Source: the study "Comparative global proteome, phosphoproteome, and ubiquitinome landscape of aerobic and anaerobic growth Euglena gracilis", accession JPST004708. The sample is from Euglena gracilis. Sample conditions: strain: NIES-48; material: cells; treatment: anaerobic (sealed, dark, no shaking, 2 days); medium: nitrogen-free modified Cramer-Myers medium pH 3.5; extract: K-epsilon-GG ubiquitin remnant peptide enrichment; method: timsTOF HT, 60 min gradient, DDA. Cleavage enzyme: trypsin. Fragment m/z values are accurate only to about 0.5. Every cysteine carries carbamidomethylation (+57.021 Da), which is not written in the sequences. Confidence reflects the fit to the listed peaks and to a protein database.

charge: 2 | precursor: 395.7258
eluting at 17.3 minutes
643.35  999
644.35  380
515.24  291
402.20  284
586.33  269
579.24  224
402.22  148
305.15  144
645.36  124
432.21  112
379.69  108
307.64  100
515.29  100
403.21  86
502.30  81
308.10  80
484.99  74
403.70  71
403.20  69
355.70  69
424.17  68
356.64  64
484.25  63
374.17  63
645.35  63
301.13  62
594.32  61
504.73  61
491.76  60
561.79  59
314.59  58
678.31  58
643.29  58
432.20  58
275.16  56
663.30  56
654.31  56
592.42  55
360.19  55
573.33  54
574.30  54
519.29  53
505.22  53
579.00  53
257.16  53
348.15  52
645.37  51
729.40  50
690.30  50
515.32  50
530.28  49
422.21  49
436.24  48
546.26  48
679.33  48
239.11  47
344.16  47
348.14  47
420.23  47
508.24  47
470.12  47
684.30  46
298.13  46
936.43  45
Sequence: FGALPSAK (0.99)
Modifications: none
Calculated monoisotopic mass: 789.4385 Da
Error: -1.8 ppm
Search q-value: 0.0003
Protein match: 60S ribosomal protein L36 (A0A7L5NWL4)
Residues: 4-11
Labelled peaks:
* 305.15 = y3
* 402.20 = y4
* 515.24 = y5
* 573.33 = b6
* 586.33 = y6
* 643.35 = y7